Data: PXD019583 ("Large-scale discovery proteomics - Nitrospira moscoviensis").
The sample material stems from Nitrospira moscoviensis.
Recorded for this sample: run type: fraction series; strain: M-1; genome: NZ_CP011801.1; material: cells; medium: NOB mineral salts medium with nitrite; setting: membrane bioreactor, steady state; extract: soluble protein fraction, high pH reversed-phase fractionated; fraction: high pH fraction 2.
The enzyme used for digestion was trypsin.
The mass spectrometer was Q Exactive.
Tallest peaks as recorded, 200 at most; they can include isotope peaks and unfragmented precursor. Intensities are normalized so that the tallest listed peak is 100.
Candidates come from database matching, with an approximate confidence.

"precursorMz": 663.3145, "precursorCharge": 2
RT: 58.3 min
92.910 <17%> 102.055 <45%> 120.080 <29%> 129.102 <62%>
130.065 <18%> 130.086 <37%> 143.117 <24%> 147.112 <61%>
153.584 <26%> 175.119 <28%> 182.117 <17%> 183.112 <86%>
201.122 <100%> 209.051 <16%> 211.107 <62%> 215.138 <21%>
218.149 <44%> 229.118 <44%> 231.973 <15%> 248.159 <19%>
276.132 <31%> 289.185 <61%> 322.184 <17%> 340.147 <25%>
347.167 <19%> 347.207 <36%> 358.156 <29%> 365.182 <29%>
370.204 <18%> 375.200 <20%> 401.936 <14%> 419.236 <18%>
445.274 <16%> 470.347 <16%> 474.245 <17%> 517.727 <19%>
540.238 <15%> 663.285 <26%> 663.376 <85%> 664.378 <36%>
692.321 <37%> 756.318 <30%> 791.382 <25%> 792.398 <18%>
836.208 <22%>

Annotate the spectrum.
102.055 = a1+ | 120.080 = imm. F | 129.102 = y1-H2O+ | 130.086 = y1-NH3+ | 147.112 = y1+ | 201.122 = a2+ | 211.107 = b2-H2O+ | 218.149 = y2+ | 229.118 = b2+ | 340.147 = b3-H2O+ | 358.156 = b3+ | 365.182 = y3+ | 692.321 = y6-CH4SO+ | 756.318 = y6+

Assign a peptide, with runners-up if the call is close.
EVEIVDFEM[Oxidation]AK
How sure: 99%

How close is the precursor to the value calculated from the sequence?
The m/z calculates to 663.3183, so the error is -5.7 ppm.

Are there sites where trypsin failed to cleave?
The peptide contains none.

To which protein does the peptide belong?
ATP-dependent zinc metalloprotease FtsH (ftsH, A0A0K2GB75), residues 381 to 391.